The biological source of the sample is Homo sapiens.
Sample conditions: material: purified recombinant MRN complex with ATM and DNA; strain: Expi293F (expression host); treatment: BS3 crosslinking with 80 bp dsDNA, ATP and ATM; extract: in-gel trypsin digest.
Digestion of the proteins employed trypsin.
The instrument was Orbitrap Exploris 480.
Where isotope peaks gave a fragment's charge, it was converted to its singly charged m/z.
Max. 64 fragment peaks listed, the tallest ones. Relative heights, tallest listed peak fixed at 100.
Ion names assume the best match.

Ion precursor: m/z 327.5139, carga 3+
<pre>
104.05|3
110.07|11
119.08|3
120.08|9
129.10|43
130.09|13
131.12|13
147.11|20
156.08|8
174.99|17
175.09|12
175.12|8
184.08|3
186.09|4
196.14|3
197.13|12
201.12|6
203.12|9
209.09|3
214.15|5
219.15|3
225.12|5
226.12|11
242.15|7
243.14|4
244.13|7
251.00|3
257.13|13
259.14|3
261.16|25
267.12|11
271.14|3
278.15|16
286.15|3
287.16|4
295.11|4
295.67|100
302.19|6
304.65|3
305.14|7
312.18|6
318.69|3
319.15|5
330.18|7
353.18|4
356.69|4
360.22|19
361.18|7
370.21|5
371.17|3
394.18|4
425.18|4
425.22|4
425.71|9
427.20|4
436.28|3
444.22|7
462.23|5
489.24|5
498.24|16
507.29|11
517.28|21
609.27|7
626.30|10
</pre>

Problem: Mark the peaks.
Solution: 156.08 = y1 +H | 312.18 = y2 +R | 427.20 = y3 +D | 498.24 = y4 +A | 626.30 = y5 +Q | 242.15 = b2 +LQ | 609.27 = y5-NH3 | 304.65 = y5-H2O²⁺ | 305.14 = y5-NH3²⁺ | 425.22 = y7-H2O²⁺ | 425.71 = y7-NH3²⁺ | 225.12 = b2-NH3 | 214.15 = a2 | 110.07 = immonium H

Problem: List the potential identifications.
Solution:
1. LQLQADRH: 99%

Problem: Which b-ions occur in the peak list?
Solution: b2.

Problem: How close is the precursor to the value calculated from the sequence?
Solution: The mass error is -0.1 ppm, as the calculated m/z is 327.5139.

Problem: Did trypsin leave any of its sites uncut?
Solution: 1 in total, after R7.

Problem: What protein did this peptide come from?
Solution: DNA repair protein RAD50 (RAD50, Q92878), residues 353 to 360.